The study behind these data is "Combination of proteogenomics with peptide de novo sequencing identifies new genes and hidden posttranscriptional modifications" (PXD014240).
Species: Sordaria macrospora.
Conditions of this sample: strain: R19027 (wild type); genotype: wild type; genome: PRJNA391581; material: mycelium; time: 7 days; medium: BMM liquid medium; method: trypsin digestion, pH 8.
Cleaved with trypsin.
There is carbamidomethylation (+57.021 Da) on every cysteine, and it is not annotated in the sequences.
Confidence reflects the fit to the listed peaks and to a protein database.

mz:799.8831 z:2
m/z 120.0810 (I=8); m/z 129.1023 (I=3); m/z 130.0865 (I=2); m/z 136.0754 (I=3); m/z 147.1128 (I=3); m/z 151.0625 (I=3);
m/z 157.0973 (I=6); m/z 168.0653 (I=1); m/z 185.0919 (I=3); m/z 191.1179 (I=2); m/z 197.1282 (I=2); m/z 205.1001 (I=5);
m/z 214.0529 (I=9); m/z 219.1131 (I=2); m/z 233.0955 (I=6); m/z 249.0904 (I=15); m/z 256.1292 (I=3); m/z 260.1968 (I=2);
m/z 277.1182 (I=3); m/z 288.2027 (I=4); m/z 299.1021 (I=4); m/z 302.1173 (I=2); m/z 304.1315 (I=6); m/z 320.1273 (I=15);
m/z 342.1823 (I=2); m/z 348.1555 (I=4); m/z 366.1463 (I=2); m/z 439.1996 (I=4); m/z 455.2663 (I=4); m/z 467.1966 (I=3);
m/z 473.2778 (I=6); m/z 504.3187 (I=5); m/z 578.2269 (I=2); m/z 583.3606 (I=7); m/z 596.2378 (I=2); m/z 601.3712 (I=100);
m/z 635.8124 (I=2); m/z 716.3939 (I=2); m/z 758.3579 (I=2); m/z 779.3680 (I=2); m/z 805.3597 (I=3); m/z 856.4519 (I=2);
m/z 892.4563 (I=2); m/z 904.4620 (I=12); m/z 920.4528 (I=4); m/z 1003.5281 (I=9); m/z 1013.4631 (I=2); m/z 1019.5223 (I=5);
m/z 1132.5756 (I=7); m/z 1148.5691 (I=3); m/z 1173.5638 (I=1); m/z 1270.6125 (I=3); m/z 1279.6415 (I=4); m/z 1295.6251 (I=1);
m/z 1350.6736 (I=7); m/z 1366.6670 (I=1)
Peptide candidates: {"TM(ox)AFEVGMDPPFLK": "99%"}
Precursor mass error: -0.2 ppm | Bond coverage: 10 of 13 | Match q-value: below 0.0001 | Precursor neutral mass: 1597.752 Da | Order taken from the database: T1-M2, G7-M8, P11-F12
Assigned peaks: 120.0810 immonium F; 129.1023 y1-H2O; 130.0865 y1-NH3; 147.1128 y1; 157.0973 int. VG; 185.0919 b2-CH4SO; 191.1179 int. AF-CO; 219.1131 int. AF; 249.0904 b2; 256.1292 b3-CH4SO; 260.1968 y2; 277.1182 int. FE; 302.1173 b3-H2O; 320.1273 b3; 342.1823 int. PPF; 348.1555 int. AFE; 366.1463 int. M(ox)AF; 439.1996 a4; 455.2663 int. PPFL; 467.1966 b4; 504.3187 y4; 578.2269 b5-H2O; 596.2378 b5; 601.3712 y5; 716.3939 y6; 904.4620 y8; 1003.5281 y9; 1132.5756 y10; 1279.6415 y11; 1350.6736 y12